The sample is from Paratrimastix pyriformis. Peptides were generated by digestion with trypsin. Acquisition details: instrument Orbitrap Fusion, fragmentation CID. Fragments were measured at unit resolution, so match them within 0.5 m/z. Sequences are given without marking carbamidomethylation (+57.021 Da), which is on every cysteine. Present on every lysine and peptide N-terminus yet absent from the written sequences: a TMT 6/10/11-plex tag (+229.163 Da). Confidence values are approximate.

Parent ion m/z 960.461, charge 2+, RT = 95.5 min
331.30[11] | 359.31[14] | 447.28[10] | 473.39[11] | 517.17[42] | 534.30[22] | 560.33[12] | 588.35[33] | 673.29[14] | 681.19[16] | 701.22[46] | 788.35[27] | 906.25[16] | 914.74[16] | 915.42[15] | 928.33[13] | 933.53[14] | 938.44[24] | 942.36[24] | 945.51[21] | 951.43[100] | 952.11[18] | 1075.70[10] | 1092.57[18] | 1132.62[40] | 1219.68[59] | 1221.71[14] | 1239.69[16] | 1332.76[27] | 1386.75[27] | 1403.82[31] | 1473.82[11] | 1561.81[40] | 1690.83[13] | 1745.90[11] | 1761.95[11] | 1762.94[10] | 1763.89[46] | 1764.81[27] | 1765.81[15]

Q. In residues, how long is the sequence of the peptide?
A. 16 amino acid residues.

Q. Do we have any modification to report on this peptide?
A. No, none.

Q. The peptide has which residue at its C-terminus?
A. Arginine, symbol R.

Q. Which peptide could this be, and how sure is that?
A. EGTALSGCSFFSSQGR (high, 99%)

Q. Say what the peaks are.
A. 331.30 a1, 359.31 b1, 447.28 y4, 517.17 b3, 534.30 y5, 560.33 a4, 588.35 b4, 673.29 a5, 681.19 y6, 701.22 b5, 788.35 b6, 915.42 y8, 951.43 parent-H2O++, 1075.70 y9, 1092.57 b9, 1132.62 y10, 1219.68 y11, 1221.71 b10-H2O, 1239.69 b10, 1332.76 y12, 1386.75 b11, 1403.82 y13, 1473.82 b12, 1561.81 y15, 1745.90 b15